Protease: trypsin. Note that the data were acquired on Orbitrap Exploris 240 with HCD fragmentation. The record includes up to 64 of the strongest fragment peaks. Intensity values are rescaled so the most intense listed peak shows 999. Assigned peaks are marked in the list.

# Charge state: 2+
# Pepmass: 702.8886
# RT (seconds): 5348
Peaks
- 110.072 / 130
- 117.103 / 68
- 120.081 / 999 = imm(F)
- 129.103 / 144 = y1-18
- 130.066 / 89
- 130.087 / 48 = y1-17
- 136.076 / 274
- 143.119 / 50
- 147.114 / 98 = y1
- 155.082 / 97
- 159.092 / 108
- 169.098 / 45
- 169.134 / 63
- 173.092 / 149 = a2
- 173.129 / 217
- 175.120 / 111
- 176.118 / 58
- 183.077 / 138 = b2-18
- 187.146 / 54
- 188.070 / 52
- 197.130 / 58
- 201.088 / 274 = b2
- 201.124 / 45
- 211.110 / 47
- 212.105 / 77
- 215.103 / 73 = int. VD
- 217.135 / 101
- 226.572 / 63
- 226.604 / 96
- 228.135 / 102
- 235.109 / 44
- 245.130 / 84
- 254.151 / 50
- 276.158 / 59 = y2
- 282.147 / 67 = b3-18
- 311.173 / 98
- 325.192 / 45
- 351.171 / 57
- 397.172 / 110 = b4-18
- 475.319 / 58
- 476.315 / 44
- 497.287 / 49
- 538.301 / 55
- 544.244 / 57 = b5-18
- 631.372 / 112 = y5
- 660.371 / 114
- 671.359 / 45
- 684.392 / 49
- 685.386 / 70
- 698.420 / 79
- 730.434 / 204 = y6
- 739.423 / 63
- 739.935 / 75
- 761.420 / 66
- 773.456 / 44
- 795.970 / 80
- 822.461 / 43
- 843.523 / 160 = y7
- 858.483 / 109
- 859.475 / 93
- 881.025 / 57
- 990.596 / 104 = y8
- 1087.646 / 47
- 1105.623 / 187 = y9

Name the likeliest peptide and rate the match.
EAVDFLVELLEK, almost certain

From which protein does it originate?
Pentatricopeptide repeat-containing protein At3g53700, chloroplastic (MEE40, Q9LFF1), residues 665 to 676; it is shared, with other genes numbering 3.

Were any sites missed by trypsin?
None present.

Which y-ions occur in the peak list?
y1, y2, y5, y6, y7, y8 and y9.

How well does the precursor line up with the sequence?
The calculated value is m/z 702.8847, and the resulting error is +5.6 ppm.